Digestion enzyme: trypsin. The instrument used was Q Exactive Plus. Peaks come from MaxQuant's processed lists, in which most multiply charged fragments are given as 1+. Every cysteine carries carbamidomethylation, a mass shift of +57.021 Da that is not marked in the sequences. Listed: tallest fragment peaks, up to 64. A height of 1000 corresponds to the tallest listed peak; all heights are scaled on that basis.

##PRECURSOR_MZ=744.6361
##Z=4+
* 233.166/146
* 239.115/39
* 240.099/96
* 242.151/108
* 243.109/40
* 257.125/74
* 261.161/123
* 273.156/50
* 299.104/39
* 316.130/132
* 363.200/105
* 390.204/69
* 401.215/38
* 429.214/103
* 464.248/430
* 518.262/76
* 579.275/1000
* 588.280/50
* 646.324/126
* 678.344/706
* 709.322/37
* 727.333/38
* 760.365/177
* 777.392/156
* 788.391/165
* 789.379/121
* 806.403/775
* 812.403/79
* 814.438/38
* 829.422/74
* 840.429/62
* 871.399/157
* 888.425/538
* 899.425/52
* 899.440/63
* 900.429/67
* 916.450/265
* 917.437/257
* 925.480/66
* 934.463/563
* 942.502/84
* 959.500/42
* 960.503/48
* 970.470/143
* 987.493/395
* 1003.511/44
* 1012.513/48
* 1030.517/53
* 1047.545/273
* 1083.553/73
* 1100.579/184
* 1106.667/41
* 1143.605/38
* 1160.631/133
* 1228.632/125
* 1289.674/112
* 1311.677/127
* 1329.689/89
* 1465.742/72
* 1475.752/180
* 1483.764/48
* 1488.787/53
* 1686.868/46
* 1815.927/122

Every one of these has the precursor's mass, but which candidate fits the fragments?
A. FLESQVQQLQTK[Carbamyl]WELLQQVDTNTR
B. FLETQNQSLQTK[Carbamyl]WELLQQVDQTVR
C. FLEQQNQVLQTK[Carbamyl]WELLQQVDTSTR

Best fit: C

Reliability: good, 90%
Fragment annotation:
  363.200 y3
  464.248 y4
  579.275 y5
  678.344 y6
  806.403 y7
  934.463 y8
  1047.545 y9
  1160.631 y10
  1289.674 y11
  1475.752 y12
  261.161 b2
  390.204 b3
  518.262 b4
  646.324 b5
  760.365 b6
  888.425 b7
  987.493 b8
  1100.579 b9
  1228.632 b10
  1329.689 b11
  1686.868 b13
  788.391 y7-H2O
  789.379 y7-NH3
  916.450 y8-H2O
  917.437 y8-NH3
  1030.517 y9-NH3
  1143.605 y10-NH3
  871.399 b7-NH3
  970.470 b8-NH3
  1083.553 b9-NH3
  1311.677 b11-H2O
  1483.764 b12-NH3
  233.166 a2
  959.500 a8
  242.151 internal LQ
  243.109 internal QN
  257.125 internal QQ
  273.156 internal TK[Carbamyl]
  316.130 internal WE
  401.215 internal QTK[Carbamyl]
  429.214 internal WEL
  588.280 internal TK[Carbamyl]WE
  960.503 a8 13C